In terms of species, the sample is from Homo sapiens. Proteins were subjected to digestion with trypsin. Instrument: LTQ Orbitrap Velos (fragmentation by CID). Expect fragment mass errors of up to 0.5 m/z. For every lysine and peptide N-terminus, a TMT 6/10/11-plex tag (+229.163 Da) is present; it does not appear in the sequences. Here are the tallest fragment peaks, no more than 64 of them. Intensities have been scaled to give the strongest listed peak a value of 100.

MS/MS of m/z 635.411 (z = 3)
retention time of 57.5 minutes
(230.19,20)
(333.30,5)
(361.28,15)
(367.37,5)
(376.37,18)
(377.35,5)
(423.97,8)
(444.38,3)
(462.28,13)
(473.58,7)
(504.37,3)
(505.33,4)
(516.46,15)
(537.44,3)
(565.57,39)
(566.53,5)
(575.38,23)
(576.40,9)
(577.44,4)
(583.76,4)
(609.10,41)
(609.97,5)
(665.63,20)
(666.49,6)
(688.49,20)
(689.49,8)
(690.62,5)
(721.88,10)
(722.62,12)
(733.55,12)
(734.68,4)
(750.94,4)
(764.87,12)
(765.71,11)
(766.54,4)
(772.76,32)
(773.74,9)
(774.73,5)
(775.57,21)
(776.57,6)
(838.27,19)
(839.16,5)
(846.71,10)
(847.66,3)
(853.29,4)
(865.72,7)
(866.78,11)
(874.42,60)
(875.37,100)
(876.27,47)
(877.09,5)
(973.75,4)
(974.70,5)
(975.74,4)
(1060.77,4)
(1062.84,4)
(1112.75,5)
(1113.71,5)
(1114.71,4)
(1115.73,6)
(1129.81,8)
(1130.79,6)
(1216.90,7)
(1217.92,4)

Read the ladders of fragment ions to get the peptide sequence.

Converting the precursor at m/z 635.411 (3+) to neutral mass gives 1903.211 Da.

y ladder (C-terminus first), start = water + proton (19.018):
y1 376.37: +357.35 = K(+229.16)
y2 733.55: +357.18 = K(+229.16)
y3 846.71: +113.16 = L/I
y? 1129.81: +283.10 = perhaps P + W (order unknown)
y? 1216.90: +87.09 = S
The last y ion falls 687.32 short of MH+, which corresponds to perhaps K(+229.16) + T, after taking off the terminal +229.16 (order unknown)

b series read N-terminus first; origin at a proton (1.007):
b1 361.28: +360.27 = M with the terminal +229.16
b2 462.28: +101.00 = T
b3 575.38: +113.10 = L/I
b4 688.49: +113.11 = L/I
b5 775.57: +87.08 = S

Reading, N- to C-terminus: MTLLS[283.10 Da]LKK (unresolved stretches are given as masses). I and L are not distinguished.

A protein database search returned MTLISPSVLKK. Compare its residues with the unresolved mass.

283.10 Da is PSV, whose residues add up to 283.153.
Peptide mass: 1903.215 Da (calculated).

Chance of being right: 99%
Assignments:
333.30 → a1+
361.28 → b1+
367.37 → y2++
376.37 → y1+
377.35 → y1+ iso1
423.97 → y3++
462.28 → b2+
473.58 → y4++
565.57 → y6++
575.38 → b3+
576.40 → b3+ iso1
609.10 → y7++
665.63 → y8++
688.49 → b4+
689.49 → b4+ iso1
721.88 → y9++
733.55 → y2+
734.68 → y2+ iso1
764.87 → b10++
772.76 → y10++
775.57 → b5+
776.57 → b5+ iso1
846.71 → y3+
847.66 → y3+ iso1
1129.81 → y6+
1130.79 → y6+ iso1
1216.90 → y7+
1217.92 → y7+ iso1